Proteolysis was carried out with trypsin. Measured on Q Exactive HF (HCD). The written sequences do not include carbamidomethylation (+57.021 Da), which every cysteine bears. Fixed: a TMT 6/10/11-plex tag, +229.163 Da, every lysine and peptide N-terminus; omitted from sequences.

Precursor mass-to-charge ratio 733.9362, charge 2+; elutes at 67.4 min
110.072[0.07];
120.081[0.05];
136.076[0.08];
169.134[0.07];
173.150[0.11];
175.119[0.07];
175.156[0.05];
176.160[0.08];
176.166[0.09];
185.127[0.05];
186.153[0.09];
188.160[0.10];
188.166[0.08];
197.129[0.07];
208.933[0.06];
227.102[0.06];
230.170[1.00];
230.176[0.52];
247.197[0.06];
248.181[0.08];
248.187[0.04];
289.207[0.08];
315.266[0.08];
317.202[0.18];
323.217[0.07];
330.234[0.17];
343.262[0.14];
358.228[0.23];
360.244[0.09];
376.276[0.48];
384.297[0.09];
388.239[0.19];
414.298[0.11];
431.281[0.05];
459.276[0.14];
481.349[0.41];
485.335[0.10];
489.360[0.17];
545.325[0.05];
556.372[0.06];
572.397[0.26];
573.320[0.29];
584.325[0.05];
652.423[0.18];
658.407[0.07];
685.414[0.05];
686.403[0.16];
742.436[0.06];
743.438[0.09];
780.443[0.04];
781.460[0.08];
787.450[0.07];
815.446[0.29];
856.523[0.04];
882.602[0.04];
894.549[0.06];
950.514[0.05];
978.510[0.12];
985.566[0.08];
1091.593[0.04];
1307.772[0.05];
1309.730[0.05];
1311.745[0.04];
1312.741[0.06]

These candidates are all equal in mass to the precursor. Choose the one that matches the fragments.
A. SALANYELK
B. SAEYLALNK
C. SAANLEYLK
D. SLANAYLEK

The answer is C. Matches among the b and y ions: 8 for A, 4 for B, 13 for C and 5 for D.

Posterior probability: 0.99
Annotated peaks: 376.276: y1+; 489.360: y2+; 652.423: y3+; 781.460: y4+; 894.549: y5+; 317.202: b1+; 388.239: b2+; 459.276: b3+; 573.320: b4+; 686.403: b5+; 815.446: b6+; 978.510: b7+; 1091.593: b8+; 289.207: a1+; 360.244: a2+; 431.281: a3+; 545.325: a4+; 658.407: a5+; 787.450: a6+; 950.514: a7+; 136.076: Imm-Y; 230.170: cleaved tag